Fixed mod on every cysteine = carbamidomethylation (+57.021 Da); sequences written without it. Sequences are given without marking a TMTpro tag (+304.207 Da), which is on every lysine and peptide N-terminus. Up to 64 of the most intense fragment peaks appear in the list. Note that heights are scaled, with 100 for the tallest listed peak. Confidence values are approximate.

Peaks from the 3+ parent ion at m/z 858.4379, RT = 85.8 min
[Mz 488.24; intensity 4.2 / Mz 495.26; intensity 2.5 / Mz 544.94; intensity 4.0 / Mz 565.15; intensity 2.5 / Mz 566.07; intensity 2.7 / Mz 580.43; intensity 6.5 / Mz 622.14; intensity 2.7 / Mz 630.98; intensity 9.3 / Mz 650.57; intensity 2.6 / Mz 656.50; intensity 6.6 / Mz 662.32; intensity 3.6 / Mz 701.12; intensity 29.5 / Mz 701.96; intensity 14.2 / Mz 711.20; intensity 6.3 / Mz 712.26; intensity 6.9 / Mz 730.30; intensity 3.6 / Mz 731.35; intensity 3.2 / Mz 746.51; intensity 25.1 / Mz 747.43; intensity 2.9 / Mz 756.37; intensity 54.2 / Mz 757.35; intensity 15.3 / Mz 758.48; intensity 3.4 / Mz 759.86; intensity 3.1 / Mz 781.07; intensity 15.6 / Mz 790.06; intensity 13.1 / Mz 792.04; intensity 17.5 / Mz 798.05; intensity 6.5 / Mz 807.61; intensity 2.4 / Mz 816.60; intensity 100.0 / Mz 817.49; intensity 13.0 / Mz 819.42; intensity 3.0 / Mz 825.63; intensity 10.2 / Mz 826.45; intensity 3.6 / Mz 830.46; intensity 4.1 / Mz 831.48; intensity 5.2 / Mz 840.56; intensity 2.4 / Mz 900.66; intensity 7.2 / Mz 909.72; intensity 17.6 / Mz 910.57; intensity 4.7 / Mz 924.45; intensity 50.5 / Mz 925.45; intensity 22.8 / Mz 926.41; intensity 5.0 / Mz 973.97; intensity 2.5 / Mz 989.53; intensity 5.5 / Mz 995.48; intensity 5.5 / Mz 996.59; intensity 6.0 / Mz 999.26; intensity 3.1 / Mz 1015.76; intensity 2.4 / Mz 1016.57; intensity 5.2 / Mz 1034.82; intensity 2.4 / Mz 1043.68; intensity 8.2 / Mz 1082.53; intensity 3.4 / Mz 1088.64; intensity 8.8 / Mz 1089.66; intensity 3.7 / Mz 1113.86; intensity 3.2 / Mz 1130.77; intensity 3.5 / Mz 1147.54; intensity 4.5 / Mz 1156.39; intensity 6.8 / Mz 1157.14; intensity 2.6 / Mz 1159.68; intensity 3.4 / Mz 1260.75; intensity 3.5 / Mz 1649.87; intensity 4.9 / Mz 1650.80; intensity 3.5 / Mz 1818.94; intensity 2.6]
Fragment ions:
- 488.24: y4
- 756.37: y7 +PGN
- 924.45: y9 +PA
- 995.48: y10 +A
- 1082.53: y11 +S
- 819.42: b5
- 989.53: b7 +GL
- 1088.64: b8 +V
- 1159.68: b9 +A
- 1260.75: b10 +T
- 630.98: b10^2+
- 746.51: b12^2+ +CA
- 790.06: b13^2+ +S
- 1649.87: b14 +A
- 825.63: b14^2+
- 909.72: b16^2+ +PA
- 1043.68: b19^2+ +PGN
- 1156.39: b21^2+ +PQ
- 781.07: b13-H2O^2+
- 816.60: b14-H2O^2+
- 900.66: b16-H2O^2+
- 757.35: y7 iso1
- 925.45: y9 iso1
- 1089.66: b8 iso1
- 1650.80: b14 iso1
Candidate: DSALQGLVATCASAPAPGNPQPF
Confidence: fairly high, 90%
Molecular formula: C106[13C]7H178N28[15N]2O36S | Error: +0.1 ppm | Share of listed intensity explained: 66% | Bond coverage: 11 of 22 | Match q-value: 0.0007 | Protein: Rhodopsin kinase GRK7 (GRK7, Q8WTQ7) | Position in protein: 103-125 | Measured neutral mass: 2572.292 Da | Specificity: one end was not made by the enzyme

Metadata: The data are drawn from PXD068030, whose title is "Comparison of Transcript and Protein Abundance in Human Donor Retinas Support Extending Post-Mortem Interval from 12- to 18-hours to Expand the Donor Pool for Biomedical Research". The sample was obtained from Homo sapiens. The proteins were cleaved with trypsin. Instrument = Orbitrap Eclipse; fragmentation = CID. Fragment tolerance: 0.5 m/z.